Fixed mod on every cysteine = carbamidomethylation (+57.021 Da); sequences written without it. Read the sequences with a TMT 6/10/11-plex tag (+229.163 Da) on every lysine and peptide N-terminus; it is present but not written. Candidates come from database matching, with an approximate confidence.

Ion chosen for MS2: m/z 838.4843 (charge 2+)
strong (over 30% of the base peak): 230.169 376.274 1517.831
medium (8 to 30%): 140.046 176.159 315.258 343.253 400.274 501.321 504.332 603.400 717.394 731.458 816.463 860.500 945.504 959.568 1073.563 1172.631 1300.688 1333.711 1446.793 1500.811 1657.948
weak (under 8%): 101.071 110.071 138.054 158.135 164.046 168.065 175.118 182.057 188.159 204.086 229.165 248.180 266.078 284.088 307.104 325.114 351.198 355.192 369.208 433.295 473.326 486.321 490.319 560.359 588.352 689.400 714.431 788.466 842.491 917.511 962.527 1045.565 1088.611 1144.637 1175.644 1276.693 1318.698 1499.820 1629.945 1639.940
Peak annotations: y1 at 376.274; y2 at 504.332; y3 at 603.400; y4 at 731.458; y5 at 860.500; y6 at 959.568; y7 at 1088.611; y8 at 1175.644; y9 at 1276.693; y10 at 1333.711; b1 at 343.253; b2 at 400.274; b3 at 501.321; b4 at 588.352; b5 at 717.394; b6 at 816.463; b7 at 945.504; b8 at 1073.563; b9 at 1172.631; b10 at 1300.688; y2-H2O at 486.321; y4-NH3 at 714.431; y5-H2O at 842.491; a1 at 315.258; a3 at 473.326; a4 at 560.359; a5 at 689.400; a6 at 788.466; a7 at 917.511; a8 at 1045.565; a9 at 1144.637; imm Q at 101.071; intact tag at 230.169
Best hit: LGTSEVEQVQK (99%)
Molecular formula: C67[13C]8H128N16[15N]2O24
Calculated mass: 1674.9558 Da
Precursor error: -1.0 ppm
Cleavages seen: 10 of 10
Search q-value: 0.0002

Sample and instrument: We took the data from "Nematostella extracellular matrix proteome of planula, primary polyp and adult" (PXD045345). This one is from Nematostella vectensis. Experimental condition: material: decellularized mesoglea (extracellular matrix). Protease used: trypsin. For these measurements the instrument was Q Exactive.